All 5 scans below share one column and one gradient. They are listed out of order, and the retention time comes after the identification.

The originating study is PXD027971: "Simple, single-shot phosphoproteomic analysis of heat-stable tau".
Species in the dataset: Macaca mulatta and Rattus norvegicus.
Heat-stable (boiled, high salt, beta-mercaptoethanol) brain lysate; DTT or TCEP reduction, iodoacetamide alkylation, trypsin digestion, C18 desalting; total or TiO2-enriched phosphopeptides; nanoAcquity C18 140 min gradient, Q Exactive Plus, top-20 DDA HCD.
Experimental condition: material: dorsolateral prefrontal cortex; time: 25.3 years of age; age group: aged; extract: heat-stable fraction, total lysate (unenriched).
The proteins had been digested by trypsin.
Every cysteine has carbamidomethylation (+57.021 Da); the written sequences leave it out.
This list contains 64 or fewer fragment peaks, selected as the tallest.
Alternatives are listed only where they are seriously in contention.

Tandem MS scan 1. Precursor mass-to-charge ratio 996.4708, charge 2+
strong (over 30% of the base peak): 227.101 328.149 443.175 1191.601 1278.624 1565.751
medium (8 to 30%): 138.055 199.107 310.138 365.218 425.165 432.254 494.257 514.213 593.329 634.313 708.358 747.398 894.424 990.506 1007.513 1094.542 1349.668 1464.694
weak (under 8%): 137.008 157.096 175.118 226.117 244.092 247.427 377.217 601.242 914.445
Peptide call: EAPETDASPSLWDVEFAK
Chance of being right: 90%
Peak assignments: 199.11 = internal PE-CO | 227.10 = internal PE | 310.14 = internal PET-H2O | 328.15 = internal PET | 365.22 = y3 | 443.18 = internal PETD | 494.26 = y4 | 514.21 = internal PETDA | 593.33 = y5 | 601.24 = internal PETDAS | 708.36 = y6 | 894.42 = y7 | 990.51 = y8-NH3 | 1007.51 = y8 | 1094.54 = y9 | 1191.60 = y10 | 1278.62 = y11 | 1349.67 = y12 | 1464.69 = y13 | 1565.75 = y14
Eluted at 135.5 min

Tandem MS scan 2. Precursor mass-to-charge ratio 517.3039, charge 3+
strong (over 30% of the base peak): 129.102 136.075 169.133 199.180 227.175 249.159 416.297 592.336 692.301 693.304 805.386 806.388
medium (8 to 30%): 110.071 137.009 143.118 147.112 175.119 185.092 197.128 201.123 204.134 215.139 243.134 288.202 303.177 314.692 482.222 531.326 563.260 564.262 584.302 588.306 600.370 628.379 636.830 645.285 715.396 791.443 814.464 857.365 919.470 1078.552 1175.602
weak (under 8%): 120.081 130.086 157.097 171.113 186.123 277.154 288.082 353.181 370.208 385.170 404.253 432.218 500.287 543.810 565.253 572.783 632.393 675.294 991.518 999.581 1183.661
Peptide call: AVPVPSGKVDPVSLGK
Chance of being right: 99%
Peak assignments: 129.10 = y1-H2O | 130.09 = y1-NH3 | 143.12 = a2 | 147.11 = y1 | 171.11 = b2 | 186.12 = y2-H2O | 204.13 = y2 | 404.25 = y4 | 543.81 = y11^2 | 592.34 = y12^2 | 600.37 = y6 | 715.40 = y7 | 814.46 = y8 | 999.58 = y10 | 1183.66 = y12
Probable co-eluting peptide: LLIEMEQR, 2+, precursor 516.28. Ions: 175.12 = y1 | 227.18 = b2 | 303.18 = y2 | 432.22 = y3 | 563.26 = y4 | 692.30 = y5 | 805.39 = y6
Eluted at 88.6 min

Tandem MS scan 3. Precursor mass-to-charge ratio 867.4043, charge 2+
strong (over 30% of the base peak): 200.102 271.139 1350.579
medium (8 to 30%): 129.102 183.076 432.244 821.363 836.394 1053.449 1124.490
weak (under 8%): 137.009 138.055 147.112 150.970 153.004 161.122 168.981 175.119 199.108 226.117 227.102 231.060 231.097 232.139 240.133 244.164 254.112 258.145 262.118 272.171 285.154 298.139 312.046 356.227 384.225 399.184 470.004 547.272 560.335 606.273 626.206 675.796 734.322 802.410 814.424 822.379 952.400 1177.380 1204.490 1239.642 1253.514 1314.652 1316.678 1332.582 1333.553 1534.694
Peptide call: AQALPEATMSQTDENK
Chance of being right: 99%
Peak assignments: 129.10 = y1-H2O | 147.11 = y1 | 183.08 = b2-NH3 | 199.11 = internal PE-CO | 200.10 = b2 | 227.10 = internal PE | 254.11 = b3-NH3 | 271.14 = b3 | 298.14 = internal PEA | 356.23 = a4 | 384.23 = b4 | 399.18 = internal PEAT | 606.27 = y5 | 675.80 = y12^2 | 734.32 = y6 | 821.36 = y7 | 952.40 = y8 | 1053.45 = y9 | 1124.49 = y10 | 1253.51 = y11 | 1332.58 = y12-H2O | 1333.55 = y12-NH3 | 1350.58 = y12 | 1534.69 = y14
Eluted at 60.6 min

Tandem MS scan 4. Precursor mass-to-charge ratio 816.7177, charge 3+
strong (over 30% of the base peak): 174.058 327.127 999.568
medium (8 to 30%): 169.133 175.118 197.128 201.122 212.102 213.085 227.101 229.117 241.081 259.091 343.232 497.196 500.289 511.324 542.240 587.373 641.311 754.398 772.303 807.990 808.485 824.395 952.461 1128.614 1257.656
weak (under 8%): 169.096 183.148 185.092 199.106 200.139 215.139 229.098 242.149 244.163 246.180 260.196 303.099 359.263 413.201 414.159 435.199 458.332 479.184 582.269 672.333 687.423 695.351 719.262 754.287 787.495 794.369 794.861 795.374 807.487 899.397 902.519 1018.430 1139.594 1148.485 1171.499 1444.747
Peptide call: [Acetyl]-MEPNDSTSTSVEEPDSLEVLVK
Chance of being right: 99%
Peak assignments: 174.06 = b1 | 246.18 = y2 | 303.10 = b2 | 327.13 = internal PND | 359.26 = y3 | 413.20 = internal PDSL | 414.16 = internal PNDS | 458.33 = y4 | 500.29 = y9^2 | 542.24 = internal PDSLE | 587.37 = y5 | 641.31 = internal PDSLEV | 787.50 = y7 | 902.52 = y8 | 999.57 = y9 | 1128.61 = y10 | 1257.66 = y11
Eluted at 138.8 min

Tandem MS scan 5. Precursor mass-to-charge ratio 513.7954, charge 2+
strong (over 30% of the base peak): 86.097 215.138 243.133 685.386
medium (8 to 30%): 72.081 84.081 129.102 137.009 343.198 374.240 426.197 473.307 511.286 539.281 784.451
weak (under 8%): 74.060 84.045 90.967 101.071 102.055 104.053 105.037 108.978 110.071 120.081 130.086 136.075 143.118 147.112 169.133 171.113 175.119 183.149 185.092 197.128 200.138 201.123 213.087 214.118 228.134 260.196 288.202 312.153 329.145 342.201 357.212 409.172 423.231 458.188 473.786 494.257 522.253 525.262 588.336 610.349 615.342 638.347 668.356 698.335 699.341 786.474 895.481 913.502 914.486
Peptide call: IEVPDVNIK
Chance of being right: 99%
Peak assignments: 72.08 = V immonium | 84.05 = E-H2O immonium | 84.08 = K-NH3 immonium | 86.10 = L/I immonium | 102.06 = E immonium | 129.10 = y1-H2O | 130.09 = y1-NH3 | 147.11 = y1 | 169.13 = internal VP-CO | 185.09 = internal PD-CO | 197.13 = internal VP | 200.14 = internal NI-CO | 213.09 = internal PD | 214.12 = internal VN | 215.14 = a2 | 228.13 = internal NI | 243.13 = b2 | 260.20 = y2 | 312.15 = internal VPD | 329.15 = internal DVN | 342.20 = b3 | 343.20 = y6^2 | 357.21 = y3-NH3 | 374.24 = y3 | 426.20 = internal PDVN | 473.31 = y4 | 539.28 = internal PDVNI | 588.34 = y5 | 668.36 = y6-NH3 | 685.39 = y6 | 784.45 = y7 | 895.48 = y8-H2O | 913.50 = y8
Eluted at 94.1 min